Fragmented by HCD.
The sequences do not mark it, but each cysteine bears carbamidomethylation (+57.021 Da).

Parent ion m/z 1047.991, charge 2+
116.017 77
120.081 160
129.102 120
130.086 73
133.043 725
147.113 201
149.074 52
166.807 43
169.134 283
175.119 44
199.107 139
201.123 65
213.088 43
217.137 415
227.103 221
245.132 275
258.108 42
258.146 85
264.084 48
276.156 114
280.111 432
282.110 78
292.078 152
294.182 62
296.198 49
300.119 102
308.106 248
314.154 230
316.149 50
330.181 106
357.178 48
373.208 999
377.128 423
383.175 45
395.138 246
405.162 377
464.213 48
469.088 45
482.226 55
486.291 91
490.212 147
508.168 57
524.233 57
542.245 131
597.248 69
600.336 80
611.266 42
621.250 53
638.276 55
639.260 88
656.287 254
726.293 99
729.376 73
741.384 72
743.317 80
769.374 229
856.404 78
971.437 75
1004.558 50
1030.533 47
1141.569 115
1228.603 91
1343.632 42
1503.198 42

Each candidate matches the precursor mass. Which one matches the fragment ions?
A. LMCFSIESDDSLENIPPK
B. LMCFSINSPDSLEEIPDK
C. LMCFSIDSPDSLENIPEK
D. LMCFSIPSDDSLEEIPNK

C (LMCFSIDSPDSLENIPEK). The counts of b and y ions that match are 5 for A, 5 for B, 12 for C and 7 for D.

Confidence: 99%
Peak identities: 120.081 F immonium, 129.102 y1-H2O, 130.086 y1-NH3, 133.043 C(cam) immonium, 147.113 y1, 217.137 a2, 245.132 b2, 258.146 y2-H2O, 276.156 y2, 282.110 internal DSP-H2O, 300.119 internal DSP, 316.149 internal SID, 357.178 internal LEN, 373.208 y3, 377.128 internal CFS-H2O, 395.138 internal CFS, 405.162 b3, 486.291 y4, 542.245 internal PDSLE, 600.336 y5, 611.266 a5, 621.250 b5-H2O, 639.260 b5, 656.287 internal PDSLEN, 729.376 y6, 1141.569 y10, 1228.603 y11, 1343.632 y12